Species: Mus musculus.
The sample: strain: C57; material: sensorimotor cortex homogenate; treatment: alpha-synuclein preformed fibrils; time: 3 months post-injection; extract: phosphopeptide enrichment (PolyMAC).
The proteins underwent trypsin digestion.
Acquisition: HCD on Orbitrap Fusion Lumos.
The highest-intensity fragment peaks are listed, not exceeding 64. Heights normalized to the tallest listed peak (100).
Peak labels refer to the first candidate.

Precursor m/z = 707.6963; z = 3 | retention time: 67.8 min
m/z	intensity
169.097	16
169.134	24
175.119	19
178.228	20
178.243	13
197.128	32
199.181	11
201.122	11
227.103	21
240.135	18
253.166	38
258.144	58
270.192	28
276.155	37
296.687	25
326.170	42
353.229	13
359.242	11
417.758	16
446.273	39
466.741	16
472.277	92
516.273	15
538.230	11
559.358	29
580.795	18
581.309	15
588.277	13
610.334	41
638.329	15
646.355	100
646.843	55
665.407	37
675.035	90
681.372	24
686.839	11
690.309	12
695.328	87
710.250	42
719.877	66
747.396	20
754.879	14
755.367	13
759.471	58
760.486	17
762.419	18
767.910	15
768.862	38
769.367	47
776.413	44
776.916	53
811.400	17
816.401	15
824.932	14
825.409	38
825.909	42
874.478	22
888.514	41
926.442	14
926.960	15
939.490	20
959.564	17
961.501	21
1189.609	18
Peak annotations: y2 at 276.16, y4 at 472.28, y8 at 961.50, y10 at 1189.61, y15^2 at 926.44, b2 at 270.19, b7^2 at 466.74, b8^2 at 516.27, b9^2 at 580.80, b11^2 at 695.33, b12^2 at 768.86, b13^2 at 825.41, y2-H2O at 258.14, b2-NH3 at 253.17, b3-H2O^2 at 175.12, b5-H3PO4^2 at 296.69, b6-H3PO4^2 at 353.23, b12-H3PO4^2 at 719.88, b13-H3PO4^2 at 776.41, b13-H2O^2 at 816.40, b15-H3PO4^2 at 874.48, prec-H3PO4^3 at 675.04, internal PV-CO at 169.13, internal PV at 197.13, internal PVE at 326.17, b12^2 isotope at 769.37, b13-H3PO4^2 isotope at 776.92, b13^2 isotope at 825.91
First choice: LRPRS(+79.97)IEVENDFLPVEK [99%]
Modified residues: phosphorylation on S5
Precursor mass error: +0.2 ppm
Share of listed intensity explained: 55%
Source protein: SH3 domain-containing kinase-binding protein 1 (Sh3kbp1, Q8R550)
Location: 270-286
Organism: Mus musculus
Neutral mass: 2120.067 Da
Order taken from the database: L1-R2, P3-E7, N10-D11, P14-V15, E16-K17